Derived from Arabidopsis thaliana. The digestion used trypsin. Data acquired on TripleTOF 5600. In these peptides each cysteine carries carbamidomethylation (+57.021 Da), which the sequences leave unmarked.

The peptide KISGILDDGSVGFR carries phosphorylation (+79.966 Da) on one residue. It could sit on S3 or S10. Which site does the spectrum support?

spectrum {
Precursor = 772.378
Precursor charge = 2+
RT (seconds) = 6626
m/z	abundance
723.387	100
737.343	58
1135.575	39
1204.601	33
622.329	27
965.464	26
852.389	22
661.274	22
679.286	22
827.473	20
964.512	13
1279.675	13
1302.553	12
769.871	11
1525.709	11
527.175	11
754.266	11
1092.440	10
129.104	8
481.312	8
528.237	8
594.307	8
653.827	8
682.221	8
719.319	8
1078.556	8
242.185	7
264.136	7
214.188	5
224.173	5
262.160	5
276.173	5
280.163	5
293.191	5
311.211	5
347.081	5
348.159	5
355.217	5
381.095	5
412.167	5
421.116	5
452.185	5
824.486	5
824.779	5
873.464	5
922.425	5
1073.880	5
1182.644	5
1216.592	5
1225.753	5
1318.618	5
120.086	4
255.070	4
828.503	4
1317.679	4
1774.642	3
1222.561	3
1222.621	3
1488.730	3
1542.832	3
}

What is seen for y6 at 622.329, y9 at 965.464 and y11 at 1135.575 fits S3 and does not fit S10. The peptide is KIS[+79.9663]GILDDGSVGFR; the site is S3.

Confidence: firm, 99%
Matched peaks: 214.188: a2, 224.173: b2-H2O, 242.185: b2, 311.211: b3-H3PO4, 355.217: b7-H3PO4^2, 481.312: b5-H3PO4, 622.329: y6, 723.387: p-H3PO4^2, 852.389: y8, 922.425: b8, 965.464: y9, 1078.556: y10, 1135.575: y11, 1204.601: y12-H3PO4, 1222.561: b12, 1302.553: y12, 1317.679: y13-H3PO4